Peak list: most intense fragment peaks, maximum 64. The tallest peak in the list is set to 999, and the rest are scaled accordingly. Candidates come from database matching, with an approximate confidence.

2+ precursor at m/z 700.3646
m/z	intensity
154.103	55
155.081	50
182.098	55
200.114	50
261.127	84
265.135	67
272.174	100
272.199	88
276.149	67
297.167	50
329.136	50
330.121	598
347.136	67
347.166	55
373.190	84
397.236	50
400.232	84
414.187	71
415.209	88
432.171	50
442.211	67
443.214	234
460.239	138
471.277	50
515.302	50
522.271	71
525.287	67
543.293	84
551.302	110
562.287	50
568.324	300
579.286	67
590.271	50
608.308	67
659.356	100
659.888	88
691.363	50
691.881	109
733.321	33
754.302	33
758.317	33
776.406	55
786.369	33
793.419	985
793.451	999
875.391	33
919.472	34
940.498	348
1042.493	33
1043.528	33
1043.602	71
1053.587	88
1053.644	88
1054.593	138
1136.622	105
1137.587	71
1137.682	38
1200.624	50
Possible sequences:
1. QAM(+15.99)LFPQPAQPR [very high]
Modified residues: oxidation on M3
Elemental formula: C62H98N18O17S
Monoisotopic mass: 1398.7078 Da
Precursor error: +4.9 ppm
Neutral mass: 1398.715 Da
Peak labels:
272.17  y2 +PR
400.23  y3 +Q
471.28  y4 +A
568.32  y5 +P
793.42  y7 +PQ
940.50  y8 +F
1053.59  y9 +L
1200.62  y10 +M(+15.99)
347.14  b3 +QAM(+15.99)
460.24  b4 +L
551.30  y5-NH3
776.41  y7-NH3
1136.62  y10-CH4SO
182.10  b2-H2O
329.14  b3-H2O
330.12  b3-NH3
442.21  b4-H2O
443.21  b4-NH3
543.29  b5-CH4SO
590.27  b5-NH3
691.36  prec-H2O^2+
261.13  int M(+15.99)L
373.19  int FPQ
522.27  int PQPAQ

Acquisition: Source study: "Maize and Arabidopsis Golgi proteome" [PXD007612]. Organisms in this study: Arabidopsis thaliana and Zea mays. Digested with trypsin. The spectra were recorded on TripleTOF 5600.